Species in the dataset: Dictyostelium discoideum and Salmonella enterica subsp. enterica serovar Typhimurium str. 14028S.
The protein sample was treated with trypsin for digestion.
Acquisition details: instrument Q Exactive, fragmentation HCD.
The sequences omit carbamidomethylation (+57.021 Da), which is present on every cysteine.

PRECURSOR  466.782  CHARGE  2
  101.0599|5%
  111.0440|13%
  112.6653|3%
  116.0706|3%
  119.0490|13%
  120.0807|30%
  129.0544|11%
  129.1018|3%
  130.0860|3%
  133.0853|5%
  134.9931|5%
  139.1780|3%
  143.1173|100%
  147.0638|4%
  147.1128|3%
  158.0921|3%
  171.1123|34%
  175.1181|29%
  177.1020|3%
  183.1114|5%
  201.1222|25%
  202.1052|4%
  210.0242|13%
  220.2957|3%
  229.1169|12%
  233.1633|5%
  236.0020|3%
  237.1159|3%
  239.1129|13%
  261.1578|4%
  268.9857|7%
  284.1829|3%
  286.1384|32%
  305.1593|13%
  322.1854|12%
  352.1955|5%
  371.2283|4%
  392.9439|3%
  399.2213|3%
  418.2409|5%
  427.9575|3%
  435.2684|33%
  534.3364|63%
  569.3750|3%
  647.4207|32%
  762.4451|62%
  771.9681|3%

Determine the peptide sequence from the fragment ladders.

The 2+ precursor ion, m/z 466.782, has neutral mass 931.549 Da.

y ions, from the C-terminus, starting at water plus a proton (19.018):
y1 175.1181: +156.1003 = R
y2 322.1854: +147.0673 = F
y3 435.2684: +113.0830 = L/I
y4 534.3364: +99.0680 = V
y5 647.4207: +113.0843 = L/I
y6 762.4451: +115.0244 = D
MH+ exceeds the last y ion by 170.11, corresponding to a gap (could be A + V, or G + L/I, in either order)

The b ladder begins at 1.007 (a proton) and is read from the N-terminus:
b2 171.1123: +170.1050 = a gap (could be A + V, or G + L/I, in either order)
b3 286.1384: +115.0261 = D
b4 399.2213: +113.0829 = L/I

That gives [gap 170.1050]DLVLFR; these steps do not settle the rest. L = Leu or Ile.

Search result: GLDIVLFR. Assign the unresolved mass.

The gap of 170.1050 is GL, calculated 170.106.
The peptide's calculated mass is 931.549 Da.

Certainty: 99%
Annotated peaks: 175.1181 [y1 +R], 322.1854 [y2 +F], 435.2684 [y3 +L], 534.3364 [y4 +V], 647.4207 [y5 +I], 762.4451 [y6 +D], 171.1123 [b2 +GL], 286.1384 [b3 +D], 399.2213 [b4 +I], 158.0921 [y1-NH3], 305.1593 [y2-NH3], 418.2409 [y3-NH3], 143.1173 [a2], 371.2283 [a4], 201.1222 [internal LD-CO], 229.1169 [internal LD], 233.1633 [internal LF-CO], 261.1578 [internal LF], 120.0807 [Imm-F]